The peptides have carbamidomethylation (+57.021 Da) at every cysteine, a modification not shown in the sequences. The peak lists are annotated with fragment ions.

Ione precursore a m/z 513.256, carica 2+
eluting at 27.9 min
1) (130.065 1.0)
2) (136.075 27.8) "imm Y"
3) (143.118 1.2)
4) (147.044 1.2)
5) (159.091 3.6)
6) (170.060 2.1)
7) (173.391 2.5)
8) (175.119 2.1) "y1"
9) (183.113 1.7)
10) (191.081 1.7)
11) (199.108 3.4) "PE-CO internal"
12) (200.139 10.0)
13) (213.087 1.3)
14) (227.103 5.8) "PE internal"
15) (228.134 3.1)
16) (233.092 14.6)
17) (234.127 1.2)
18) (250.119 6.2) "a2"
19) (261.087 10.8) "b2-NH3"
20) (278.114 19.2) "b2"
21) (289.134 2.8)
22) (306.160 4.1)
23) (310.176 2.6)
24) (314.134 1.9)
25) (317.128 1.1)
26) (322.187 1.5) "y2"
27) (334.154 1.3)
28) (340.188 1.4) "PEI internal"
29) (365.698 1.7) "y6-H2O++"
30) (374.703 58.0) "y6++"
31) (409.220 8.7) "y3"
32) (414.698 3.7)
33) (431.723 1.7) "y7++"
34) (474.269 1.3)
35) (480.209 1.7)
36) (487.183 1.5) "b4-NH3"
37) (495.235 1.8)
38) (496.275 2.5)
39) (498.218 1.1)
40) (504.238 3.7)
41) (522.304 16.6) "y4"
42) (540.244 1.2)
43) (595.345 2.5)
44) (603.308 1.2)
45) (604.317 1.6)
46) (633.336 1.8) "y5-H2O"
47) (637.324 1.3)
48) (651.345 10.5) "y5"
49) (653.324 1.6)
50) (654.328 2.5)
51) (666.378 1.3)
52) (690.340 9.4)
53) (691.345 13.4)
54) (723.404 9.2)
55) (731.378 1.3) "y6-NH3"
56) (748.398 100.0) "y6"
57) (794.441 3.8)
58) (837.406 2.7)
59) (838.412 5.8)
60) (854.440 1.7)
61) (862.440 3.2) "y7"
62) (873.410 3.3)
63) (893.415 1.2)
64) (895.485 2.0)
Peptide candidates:
1. YNPEISFR: very strong
Formula: C47H68N12O14
Monoisotopic mass: 1024.4978 Da
Share of listed intensity explained: 67%
Bond coverage: 7 of 7
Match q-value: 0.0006
Precursor neutral mass: 1024.497 Da
Another precursor seems to contribute: WFSEEAVR, 2+, precursor 512.25. Ions: b2 334.154, y4 474.269, y5 603.308, y6 690.340, y7 837.406

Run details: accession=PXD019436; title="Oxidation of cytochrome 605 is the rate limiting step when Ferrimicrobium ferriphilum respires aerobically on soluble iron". Organism: Ferrimicrobium acidiphilum DSM 19497. The sample: run type: fraction series; strain: DSM 19497; material: cells; fraction: basic reverse phase fraction 08. Proteins were cut into peptides with trypsin. The fragmentation method was HCD, and the measurements were made on Orbitrap Fusion.